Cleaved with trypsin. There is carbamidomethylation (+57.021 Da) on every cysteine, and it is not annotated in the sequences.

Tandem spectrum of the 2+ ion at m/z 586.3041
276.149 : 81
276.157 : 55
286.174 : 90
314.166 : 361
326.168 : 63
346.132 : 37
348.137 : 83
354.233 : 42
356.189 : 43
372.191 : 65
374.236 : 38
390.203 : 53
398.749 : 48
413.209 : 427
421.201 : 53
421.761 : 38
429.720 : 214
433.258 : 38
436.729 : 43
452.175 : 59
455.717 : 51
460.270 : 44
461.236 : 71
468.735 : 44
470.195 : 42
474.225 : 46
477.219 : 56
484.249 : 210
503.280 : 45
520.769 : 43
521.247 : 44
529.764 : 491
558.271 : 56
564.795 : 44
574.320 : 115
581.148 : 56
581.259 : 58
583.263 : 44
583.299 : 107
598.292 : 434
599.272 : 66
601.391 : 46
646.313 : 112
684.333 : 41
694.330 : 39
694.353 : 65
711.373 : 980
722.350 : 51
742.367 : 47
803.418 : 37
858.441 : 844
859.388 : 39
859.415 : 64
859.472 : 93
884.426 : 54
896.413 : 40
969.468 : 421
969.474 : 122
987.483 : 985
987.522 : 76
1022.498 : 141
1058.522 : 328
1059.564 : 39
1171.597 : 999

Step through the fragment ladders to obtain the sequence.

Charge 2+ and m/z 586.3041 put the neutral mass of the precursor at 1170.594 Da.

Starting from water plus a proton (19.018), the y series reads from the C-terminus:
y2 276.157: +257.139 = perhaps E + K, or R + T (order unknown)
y3 413.209: +137.052 = H
y4 484.249: +71.040 = A
y5 598.292: +114.043 = N
y6 711.373: +113.081 = L/I
y7 858.441: +147.068 = F
y8 987.483: +129.042 = E
y9 1058.522: +71.039 = A
Delta mass, final y ion to intact peptide (MH+): 113.08 = L/I

The b series is read from the N-terminus and starts from a proton (1.007):
b? 314.166: +313.159 = a gap of unknown composition
b? 461.236: +147.070 = F
b? 574.320: +113.084 = L/I

Result: LAEFLNAH[257.139 Da], incomplete where a mass is shown. Mass does not tell L from I, so L stands for either.

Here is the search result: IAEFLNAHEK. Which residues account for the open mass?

Gap 257.139 -> EK (257.138)
Total: 1170.603 Da calculated, 1170.594 Da from the precursor.

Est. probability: 0.99
Fragment assignments:
- y2, 276.157
- a3, 286.174
- b3, 314.166
- y6^2, 356.189
- internal EFL-H2O, 372.191
- internal EFL, 390.203
- y3, 413.209
- y7^2, 429.720
- b4, 461.236
- y4, 484.249
- y9-NH3^2, 521.247
- y9^2, 529.764
- b5, 574.320
- y5-NH3, 581.259
- y5, 598.292
- y6-NH3, 694.353
- y6, 711.373
- b7-NH3, 742.367
- y7, 858.441
- y8-H2O, 969.474
- y8, 987.483
- y9, 1058.522
- prec, 1171.597